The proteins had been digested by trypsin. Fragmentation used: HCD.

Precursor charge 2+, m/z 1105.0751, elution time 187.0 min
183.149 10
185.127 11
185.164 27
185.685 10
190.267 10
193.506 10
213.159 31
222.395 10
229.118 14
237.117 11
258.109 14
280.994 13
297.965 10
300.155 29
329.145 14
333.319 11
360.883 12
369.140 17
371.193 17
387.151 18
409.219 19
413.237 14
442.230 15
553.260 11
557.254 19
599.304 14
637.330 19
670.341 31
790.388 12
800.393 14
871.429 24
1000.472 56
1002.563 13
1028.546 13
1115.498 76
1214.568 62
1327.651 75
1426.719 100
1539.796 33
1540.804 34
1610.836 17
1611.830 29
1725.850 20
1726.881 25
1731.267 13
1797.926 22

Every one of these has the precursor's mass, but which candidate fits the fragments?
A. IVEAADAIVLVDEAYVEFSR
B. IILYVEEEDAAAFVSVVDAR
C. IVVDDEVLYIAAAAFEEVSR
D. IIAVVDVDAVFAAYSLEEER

IVEAADAIVLVDEAYVEFSR, option A.

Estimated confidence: firm
Fragment annotation: 185.127: int(AI), 185.164: a2, 213.159: b2, 229.118: int(VE), 258.109: int(AAD), 300.155: int(VEA), 329.145: int(AADA), 371.193: int(VEAA), 387.151: int(EAAD), 409.219: y3, 413.237: b4, 599.304: b6, 637.330: y5, 670.341: b7, 800.393: y6, 871.429: y7, 1000.472: y8, 1115.498: y9, 1214.568: y10, 1327.651: y11, 1426.719: y12, 1539.796: y13, 1540.804: y13 iso1, 1610.836: y14, 1611.830: y14 iso1